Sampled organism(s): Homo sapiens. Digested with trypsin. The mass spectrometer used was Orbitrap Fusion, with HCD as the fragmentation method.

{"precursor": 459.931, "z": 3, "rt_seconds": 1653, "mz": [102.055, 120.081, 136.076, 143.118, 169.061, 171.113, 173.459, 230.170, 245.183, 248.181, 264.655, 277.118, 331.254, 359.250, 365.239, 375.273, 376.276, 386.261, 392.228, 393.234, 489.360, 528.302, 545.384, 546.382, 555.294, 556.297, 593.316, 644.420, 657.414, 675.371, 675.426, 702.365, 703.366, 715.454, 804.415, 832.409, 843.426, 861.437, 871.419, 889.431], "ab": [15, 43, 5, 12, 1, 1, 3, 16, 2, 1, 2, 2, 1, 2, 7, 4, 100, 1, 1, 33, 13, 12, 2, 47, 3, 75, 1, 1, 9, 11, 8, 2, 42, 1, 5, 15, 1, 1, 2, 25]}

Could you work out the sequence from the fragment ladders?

The precursor is at m/z 459.931, its charge is 3+, and its neutral mass is 1376.771 Da.

Stepping through the y ions from the C-terminus, beginning from water plus a proton (19.018):
y1 376.276: +357.258 = K(+229.16)
y2 489.360: +113.084 = L/I
y3 546.382: +57.022 = G
y4 675.426: +129.044 = E
Spacing between the final y ion and MH+: 702.35 = an unread stretch

The b series is read from the N-terminus and starts from a proton (1.007):
b1 393.234: +392.227 = Y with the terminal +229.16
b2 556.297: +163.063 = Y
b3 703.366: +147.069 = F
b4 832.409: +129.043 = E
b5 889.431: +57.022 = G
Subtracting water and the last b ion from MH+: 470.34 = a gap that may be K(+229.16) + L/I (this step gives no order)

Peptide match (tmt)-YYFEGIK(tmt); calc. mass 1376.775 Da. The steps do not tell L from I, so the letters chosen there are not shown by the ladders.

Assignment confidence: 99%
Peak labels:
102.055  E immonium
120.081  F immonium
136.076  Y immonium
143.118  internal GI-28
171.113  internal GI
230.170  whole tag
245.183  y2(2+)
277.118  internal FE
359.250  y1-17
365.239  a1
376.276  y1
393.234  b1
489.360  y2
528.302  a2
546.382  y3
556.297  b2
657.414  y4-18
675.371  a3
675.426  y4
703.366  b3
804.415  a4
832.409  b4
861.437  a5
871.419  b5-18
889.431  b5